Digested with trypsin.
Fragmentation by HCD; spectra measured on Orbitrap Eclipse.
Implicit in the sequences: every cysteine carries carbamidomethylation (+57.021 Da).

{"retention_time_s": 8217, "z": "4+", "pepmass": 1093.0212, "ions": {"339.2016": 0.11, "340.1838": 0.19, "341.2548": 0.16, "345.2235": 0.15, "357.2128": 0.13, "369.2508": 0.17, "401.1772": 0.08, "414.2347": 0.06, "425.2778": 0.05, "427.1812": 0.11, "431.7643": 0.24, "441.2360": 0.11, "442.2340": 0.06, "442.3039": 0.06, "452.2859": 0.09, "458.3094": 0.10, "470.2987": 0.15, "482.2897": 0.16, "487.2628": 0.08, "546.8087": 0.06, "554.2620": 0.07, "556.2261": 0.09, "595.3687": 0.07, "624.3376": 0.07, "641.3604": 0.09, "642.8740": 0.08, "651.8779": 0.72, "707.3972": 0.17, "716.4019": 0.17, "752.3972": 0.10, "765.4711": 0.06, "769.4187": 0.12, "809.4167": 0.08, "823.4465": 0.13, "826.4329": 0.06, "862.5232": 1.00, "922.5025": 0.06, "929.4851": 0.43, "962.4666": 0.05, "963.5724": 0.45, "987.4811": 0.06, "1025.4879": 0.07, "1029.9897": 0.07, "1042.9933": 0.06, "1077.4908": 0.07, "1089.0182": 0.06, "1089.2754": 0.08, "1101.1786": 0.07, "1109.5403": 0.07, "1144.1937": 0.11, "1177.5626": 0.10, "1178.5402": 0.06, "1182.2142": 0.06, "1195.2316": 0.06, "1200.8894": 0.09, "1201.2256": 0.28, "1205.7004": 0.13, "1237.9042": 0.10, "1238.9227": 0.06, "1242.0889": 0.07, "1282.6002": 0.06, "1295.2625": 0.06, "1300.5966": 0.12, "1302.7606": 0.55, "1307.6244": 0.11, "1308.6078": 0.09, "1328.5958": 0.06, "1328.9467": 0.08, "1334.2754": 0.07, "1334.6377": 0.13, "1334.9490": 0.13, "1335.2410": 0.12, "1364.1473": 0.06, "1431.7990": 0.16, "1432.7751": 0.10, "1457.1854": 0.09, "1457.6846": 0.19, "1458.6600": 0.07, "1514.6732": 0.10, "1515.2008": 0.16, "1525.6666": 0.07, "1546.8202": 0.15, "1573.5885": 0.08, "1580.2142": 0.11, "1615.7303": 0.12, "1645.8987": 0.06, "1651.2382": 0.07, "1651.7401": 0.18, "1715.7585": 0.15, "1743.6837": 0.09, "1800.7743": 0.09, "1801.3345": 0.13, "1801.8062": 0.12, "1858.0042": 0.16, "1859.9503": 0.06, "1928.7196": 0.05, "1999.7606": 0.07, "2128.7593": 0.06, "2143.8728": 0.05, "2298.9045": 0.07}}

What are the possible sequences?
1. ALALTGNQGIEAAMDWLMEHEDDPDVDEPLETPLGHILGR 0.99

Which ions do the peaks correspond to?
m/z 345.2235: y3
m/z 458.3094: y4
m/z 595.3687: y5
m/z 765.4711: y7
m/z 862.5232: y8
m/z 431.7643: y8^2
m/z 963.5724: y9
m/z 482.2897: y9^2
m/z 546.8087: y10^2
m/z 1205.7004: y11
m/z 1302.7606: y12
m/z 651.8779: y12^2
m/z 1431.7990: y13
m/z 716.4019: y13^2
m/z 1546.8202: y14
m/z 1645.8987: y15
m/z 823.4465: y15^2
m/z 929.4851: y17^2
m/z 1177.5626: y21^2
m/z 1242.0889: y22^2
m/z 1307.6244: y23^2
m/z 1364.1473: y24^2
m/z 1457.1854: y25^2
m/z 1514.6732: y26^2
m/z 1580.2142: y27^2
m/z 1615.7303: y28^2
m/z 1077.4908: y28^3
m/z 1651.2382: y29^2
m/z 1101.1786: y29^3
m/z 1715.7585: y30^2
m/z 1144.1937: y30^3
m/z 1200.8894: y32^3
m/z 1300.5966: y35^3
m/z 1334.2754: y36^3
m/z 369.2508: b4
m/z 470.2987: b5
m/z 641.3604: b7
m/z 769.4187: b8
m/z 826.4329: b9
m/z 642.8740: y12-H2O^2
m/z 707.3972: y13-H2O^2
m/z 452.2859: b5-H2O
m/z 624.3376: b7-NH3
m/z 752.3972: b8-NH3
m/z 809.4167: b9-NH3
m/z 922.5025: b10-NH3
m/z 1525.6666: b28-NH3^2
m/z 341.2548: a4
m/z 442.3039: a5
m/z 340.1838: internal EPL
m/z 401.1772: internal TGNQ
m/z 427.1812: internal DPDV
m/z 441.2360: internal PLET
m/z 556.2261: internal PDVDE
m/z 1201.2256: y32^3 13C
m/z 1457.6846: y25^2 13C
m/z 1651.7401: y29^2 13C

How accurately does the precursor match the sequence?
The calculated m/z comes out at 1093.0242, for an error of -2.8 ppm.

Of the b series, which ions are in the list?
b4, b5, b7, b8 and b9.

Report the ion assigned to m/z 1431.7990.
At m/z 1431.7990 the ion is y13, which denotes the last 13 residues (EPLETPLGHILGR), charge 1+.